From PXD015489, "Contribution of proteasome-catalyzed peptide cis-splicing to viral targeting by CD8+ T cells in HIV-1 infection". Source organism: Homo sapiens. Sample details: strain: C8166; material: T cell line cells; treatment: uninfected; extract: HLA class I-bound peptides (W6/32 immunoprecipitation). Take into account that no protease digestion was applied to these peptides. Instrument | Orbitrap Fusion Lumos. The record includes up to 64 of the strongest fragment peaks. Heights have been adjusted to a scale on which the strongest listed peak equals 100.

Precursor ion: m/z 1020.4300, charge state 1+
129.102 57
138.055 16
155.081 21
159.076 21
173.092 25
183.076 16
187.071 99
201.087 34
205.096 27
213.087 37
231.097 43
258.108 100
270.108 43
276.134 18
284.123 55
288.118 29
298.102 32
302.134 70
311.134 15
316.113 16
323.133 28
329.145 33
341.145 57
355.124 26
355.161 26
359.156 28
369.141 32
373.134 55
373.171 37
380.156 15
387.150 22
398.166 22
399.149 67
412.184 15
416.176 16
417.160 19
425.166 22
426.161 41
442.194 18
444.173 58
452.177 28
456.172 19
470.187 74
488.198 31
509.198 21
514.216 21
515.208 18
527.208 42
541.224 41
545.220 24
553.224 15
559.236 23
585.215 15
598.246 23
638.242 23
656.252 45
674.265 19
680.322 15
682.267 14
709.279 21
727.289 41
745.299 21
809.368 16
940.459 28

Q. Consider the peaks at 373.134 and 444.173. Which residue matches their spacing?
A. Subtraction gives 71.039, which matches the residue mass of alanine (A) (71.037).

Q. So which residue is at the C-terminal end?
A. W = tryptophan.

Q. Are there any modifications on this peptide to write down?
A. No modification to report.

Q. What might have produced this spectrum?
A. GEADATEAAW
Certainty: 99%

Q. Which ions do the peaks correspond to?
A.
159.076,a2
187.071,b2
205.096,y1
258.108,b3
270.108,internal DAT-H2O
276.134,y2
284.123,internal ATE-H2O
288.118,internal DAT
298.102,internal EAD-H2O
302.134,internal ATE
316.113,internal EAD
359.156,internal ADAT
373.134,b4
373.171,internal ATEA
387.150,internal EADA
416.176,a5
417.160,internal DATE
426.161,b5-H2O
444.173,b5
527.208,b6-H2O
545.220,b6
656.252,b7-H2O
674.265,b7
727.289,b8-H2O
745.299,b8

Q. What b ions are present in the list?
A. b2, b3, b4, b5, b6, b7 and b8.

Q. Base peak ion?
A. At m/z 258.108 the ion is b3, which denotes the first 3 residues (GEA), charge 1+.

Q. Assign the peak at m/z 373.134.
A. At m/z 373.134 the ion is b4, which denotes the first 4 residues (GEAD), charge 1+.

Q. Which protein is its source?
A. Immediate early response gene 5 protein (IER5, Q5VY09), residues 132 to 141.